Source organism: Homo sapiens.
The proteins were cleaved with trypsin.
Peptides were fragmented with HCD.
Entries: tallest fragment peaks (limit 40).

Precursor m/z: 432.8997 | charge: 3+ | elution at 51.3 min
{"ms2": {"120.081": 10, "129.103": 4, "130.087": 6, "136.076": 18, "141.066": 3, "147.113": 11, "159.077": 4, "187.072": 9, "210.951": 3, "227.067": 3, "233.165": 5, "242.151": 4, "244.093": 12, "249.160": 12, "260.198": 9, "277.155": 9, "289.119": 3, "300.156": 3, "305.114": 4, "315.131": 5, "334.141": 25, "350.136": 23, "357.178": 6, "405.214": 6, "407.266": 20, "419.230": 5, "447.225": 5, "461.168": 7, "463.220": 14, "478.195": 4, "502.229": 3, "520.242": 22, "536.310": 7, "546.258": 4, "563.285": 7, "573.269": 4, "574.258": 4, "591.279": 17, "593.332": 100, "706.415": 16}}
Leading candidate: YLQDALGEFIK
Reliability: 0.99
Next best: none found
Chemical formula: C61H93N13O18 | Monoisotopic mass: 1295.6762 Da | Error: +0.9 ppm | Matched intensity: 82% | Cleavages seen: 9 of 10 | Residues the ladder does not order: Y1-L2
Peak annotations: 593.33 is y5, 334.14 is GEF internal, 520.24 is b4, 407.27 is y3, 136.08 is Imm-Y, 591.28 is b5, 706.42 is y6, 244.09 is QD internal, 249.16 is a2, 147.11 is y1, 120.08 is Imm-F, 260.20 is y2, 187.07 is DA internal, 277.16 is b2, 536.31 is y4, 563.29 is a5, 357.18 is LQD internal, 405.21 is b3, 130.09 is y1-NH3, 447.23 is LGEF internal, 315.13 is QDA internal, 159.08 is DA-CO internal, 129.10 is y1-H2O, 573.27 is b5-H2O, 242.15 is LQ internal, 574.26 is b5-NH3, 300.16 is DAL internal, 502.23 is b4-H2O